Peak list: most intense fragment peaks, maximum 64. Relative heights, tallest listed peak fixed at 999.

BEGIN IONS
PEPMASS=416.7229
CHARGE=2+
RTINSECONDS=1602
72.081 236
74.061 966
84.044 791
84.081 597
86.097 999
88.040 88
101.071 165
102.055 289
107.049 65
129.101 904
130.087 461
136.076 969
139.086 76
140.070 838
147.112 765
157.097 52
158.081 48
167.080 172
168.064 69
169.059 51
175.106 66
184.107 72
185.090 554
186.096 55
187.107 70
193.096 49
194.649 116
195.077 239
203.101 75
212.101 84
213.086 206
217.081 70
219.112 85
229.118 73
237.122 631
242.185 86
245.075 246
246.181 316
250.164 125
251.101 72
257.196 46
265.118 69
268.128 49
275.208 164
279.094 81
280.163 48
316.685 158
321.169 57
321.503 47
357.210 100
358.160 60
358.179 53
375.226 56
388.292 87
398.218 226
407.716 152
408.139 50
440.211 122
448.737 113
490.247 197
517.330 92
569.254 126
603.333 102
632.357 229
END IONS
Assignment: QTLDEVK
Estimated confidence: 99%
Formula: C35H61N9O14
Intensity explained: 54%
Backbone bonds with an ion: 5 of 6
Taxon: Saccharomyces cerevisiae
Peak identities: immonium V 72.081, immonium T 74.061, immonium E-H2O 84.044, immonium K-NH3 84.081, immonium L/I 86.097, immonium D 88.040, a1 101.071, immonium E 102.055, y1-H2O 129.101, y1-NH3 130.087, y1 147.112, b2-H2O 212.101, b2-NH3 213.086, y2 246.181, y3-H2O 357.210, internal LDE 358.160, y3 375.226, prec-H2O²⁺ 407.716, b4-H2O 440.211, y4 490.247, b5-H2O 569.254, y5 603.333

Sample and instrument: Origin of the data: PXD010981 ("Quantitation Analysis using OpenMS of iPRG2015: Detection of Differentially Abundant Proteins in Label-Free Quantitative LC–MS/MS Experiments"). In terms of species, the sample is from Saccharomyces cerevisiae. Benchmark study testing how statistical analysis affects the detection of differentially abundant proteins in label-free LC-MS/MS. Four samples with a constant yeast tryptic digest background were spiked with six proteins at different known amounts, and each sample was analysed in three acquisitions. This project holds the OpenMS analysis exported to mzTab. Recorded for this sample: strain: S288c (ATCC 204508); material: tryptic digest of whole cells with spiked-in protein digests; spike-in mixture: sample 1. Proteins were subjected to digestion with trypsin. Data were collected with HCD fragmentation on Q Exactive.